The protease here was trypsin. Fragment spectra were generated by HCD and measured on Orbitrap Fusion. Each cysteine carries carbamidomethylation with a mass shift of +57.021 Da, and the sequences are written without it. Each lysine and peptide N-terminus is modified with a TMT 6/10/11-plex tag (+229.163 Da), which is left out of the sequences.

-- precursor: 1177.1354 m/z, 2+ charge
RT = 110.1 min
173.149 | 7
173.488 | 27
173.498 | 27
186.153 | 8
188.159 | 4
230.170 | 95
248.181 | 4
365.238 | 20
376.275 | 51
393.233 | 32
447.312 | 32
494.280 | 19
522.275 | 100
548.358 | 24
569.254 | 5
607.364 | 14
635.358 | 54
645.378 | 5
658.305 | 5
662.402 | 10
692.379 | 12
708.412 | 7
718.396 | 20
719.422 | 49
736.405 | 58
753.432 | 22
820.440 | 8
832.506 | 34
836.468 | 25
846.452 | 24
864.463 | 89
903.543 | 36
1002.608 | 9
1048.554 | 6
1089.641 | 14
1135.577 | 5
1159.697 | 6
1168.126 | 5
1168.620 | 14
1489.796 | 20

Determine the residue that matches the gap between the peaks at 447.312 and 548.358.
The gap is 101.046, which matches threonine (T), residue mass 101.048.

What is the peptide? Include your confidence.
YELTQPSSESVALGNTAK (0.99)

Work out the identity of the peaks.
y(1) 376.28, y(2) 447.31, y(3) 548.36, y(4) 662.40, y(5) 719.42, y(6) 832.51, y(7) 903.54, y(8) 1002.61, y(9) 1089.64, y(13) 1489.80, b(1) 393.23, b(2) 522.28, b(3) 635.36, b(4) 736.41, b(5) 864.46, b(7) 1048.55, b(8) 1135.58, y(4)-NH3 645.38, b(4)-H2O 718.40, b(5)-H2O 846.45, a(1) 365.24, a(2) 494.28, a(3) 607.36, a(4) 708.41, a(5) 836.47, precursor-H2O²⁺ 1168.13, precursor-NH3²⁺ 1168.62, tag ion 230.17

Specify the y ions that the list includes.
y1, y2, y3, y4, y5, y6, y7, y8, y9 and y13.

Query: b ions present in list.
b1, b2, b3, b4, b5, b7 and b8.